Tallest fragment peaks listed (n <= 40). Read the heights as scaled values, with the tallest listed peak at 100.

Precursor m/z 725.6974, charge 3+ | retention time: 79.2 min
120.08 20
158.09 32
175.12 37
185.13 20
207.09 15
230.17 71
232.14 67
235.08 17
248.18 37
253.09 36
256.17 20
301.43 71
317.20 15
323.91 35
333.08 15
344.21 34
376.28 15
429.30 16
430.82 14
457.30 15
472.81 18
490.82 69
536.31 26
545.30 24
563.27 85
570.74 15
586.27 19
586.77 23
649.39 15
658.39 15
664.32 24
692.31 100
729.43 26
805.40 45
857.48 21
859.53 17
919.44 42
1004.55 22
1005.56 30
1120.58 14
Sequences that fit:
#1 (+229.16)-SMDELNHDFQALALEGR | 0.99
Monoisotopic mass: 2174.0629 Da | Mass error: +3.4 ppm | Share of listed intensity explained: 61% | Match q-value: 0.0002 | From protein: Pumilio homolog 1 (Pum1, Q80U78) | Protein positions: 124-140 | Taxon: Mus musculus | Precursor neutral mass: 2174.070 Da | Order taken from the database: M2-D3, H7-D8, A13-E15
Fragment assignments:
120.08 → F immonium
158.09 → y1-17
175.12 → y1
185.13 → internal-AL
230.17 → cleaved tag
232.14 → y2
253.09 → internal-HD
256.17 → internal-ALA
317.20 → b1
545.30 → y5
563.27 → b3
586.27 → b8^2+
586.77 → b8^2+ isotope
658.39 → y6
664.32 → a4
692.31 → b4
729.43 → y7
805.40 → b5
857.48 → y8
919.44 → b6
1004.55 → y9

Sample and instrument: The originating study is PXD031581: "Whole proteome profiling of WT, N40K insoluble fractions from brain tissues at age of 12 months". The sample under study is from Mus musculus. Recorded for this sample: run type: fraction series; material: hippocampus; time: 12 months of age; extract: RIPA-insoluble fraction (8 M urea, 2% SDS); tmt mix: wild type and N40K transgenic; fraction: 36. Protease for the digest: trypsin. These are HCD spectra acquired on Q Exactive HF.